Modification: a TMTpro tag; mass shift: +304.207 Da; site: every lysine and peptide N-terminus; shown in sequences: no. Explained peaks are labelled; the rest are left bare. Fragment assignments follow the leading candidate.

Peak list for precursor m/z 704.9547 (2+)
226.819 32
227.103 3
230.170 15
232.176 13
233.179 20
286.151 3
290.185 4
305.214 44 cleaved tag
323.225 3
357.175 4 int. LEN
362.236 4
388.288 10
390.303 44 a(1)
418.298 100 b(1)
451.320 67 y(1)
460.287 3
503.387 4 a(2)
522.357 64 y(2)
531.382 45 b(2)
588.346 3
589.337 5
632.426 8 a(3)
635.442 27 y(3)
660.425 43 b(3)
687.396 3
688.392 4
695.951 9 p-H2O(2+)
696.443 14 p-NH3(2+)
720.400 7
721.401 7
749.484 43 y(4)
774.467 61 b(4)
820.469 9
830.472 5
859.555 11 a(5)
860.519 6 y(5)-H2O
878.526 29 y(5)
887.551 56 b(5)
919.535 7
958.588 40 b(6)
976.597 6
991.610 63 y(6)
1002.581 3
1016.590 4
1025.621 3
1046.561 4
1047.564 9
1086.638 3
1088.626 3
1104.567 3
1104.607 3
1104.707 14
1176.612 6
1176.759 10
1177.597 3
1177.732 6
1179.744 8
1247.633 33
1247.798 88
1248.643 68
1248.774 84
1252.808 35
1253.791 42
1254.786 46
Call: ILENLAK
Certainty: confident
Precursor mass error: +0.1 ppm; Explained intensity: 55%; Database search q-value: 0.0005; Protein's organism: Bdellovibrio bacteriovorus; Observed mass: 1407.895 Da; Order not fixed by the main ion series: none

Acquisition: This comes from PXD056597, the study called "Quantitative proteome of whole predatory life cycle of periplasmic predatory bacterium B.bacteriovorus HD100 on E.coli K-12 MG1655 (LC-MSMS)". Sample organism: Bdellovibrio bacteriovorus HD100. Recorded for this sample: strain: HD100 and K-12 MG1655; material: cell pellet; genotype: wild type; medium: Ca/HEPES buffer. Digest: trypsin. MS/MS acquired on Orbitrap Fusion Lumos.